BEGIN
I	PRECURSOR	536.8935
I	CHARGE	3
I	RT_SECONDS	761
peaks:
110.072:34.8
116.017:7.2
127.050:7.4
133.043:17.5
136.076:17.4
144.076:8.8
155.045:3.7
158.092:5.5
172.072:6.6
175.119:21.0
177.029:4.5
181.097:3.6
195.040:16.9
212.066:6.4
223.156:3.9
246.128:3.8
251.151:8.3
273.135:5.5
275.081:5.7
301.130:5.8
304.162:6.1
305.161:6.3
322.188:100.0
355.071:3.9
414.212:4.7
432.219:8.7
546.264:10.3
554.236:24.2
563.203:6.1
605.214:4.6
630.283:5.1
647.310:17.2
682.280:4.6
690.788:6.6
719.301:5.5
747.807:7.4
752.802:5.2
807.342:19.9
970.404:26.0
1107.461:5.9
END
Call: NGGC[Carbamidomethyl]LHYC[Carbamidomethyl]TNQER (almost certain, 99%)
Modified residues: carbamidomethylation on C4 and carbamidomethylation on C8
Elemental formula: C63H97N23O23S2
Error: +1.1 ppm
Bonds covered: 11 of 12
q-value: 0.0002
Precursor neutral mass: 1607.659 Da
Fragment assignments: 175.12 [y1], 304.16 [y2], 432.22 [y3], 546.26 [y4], 647.31 [y5], 807.34 [y6], 970.40 [y7], 1107.46 [y8], 554.24 [y8^2+], 690.79 [y10^2+], 719.30 [y11^2+], 747.81 [y12^2+], 172.07 [b2], 158.09 [y1-NH3], 414.21 [y3-H2O], 630.28 [y5-NH3], 682.28 [y10-NH3^2+], 155.05 [b2-NH3], 212.07 [b3-NH3], 144.08 [a2], 223.16 [int LH-CO], 251.15 [int LH], 273.14 [int HY-CO], 275.08 [int GGC[Carbamidomethyl]], 301.13 [int HY], 110.07 [H immonium], 133.04 [C(cam) immonium], 136.08 [Y immonium]

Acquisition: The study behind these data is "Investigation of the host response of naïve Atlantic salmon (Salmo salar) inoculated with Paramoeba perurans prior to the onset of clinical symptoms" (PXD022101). Sample origin: Salmo salar. Sample conditions: material: blood serum. Digest: trypsin. Which instrument and fragmentation? Q Exactive and HCD.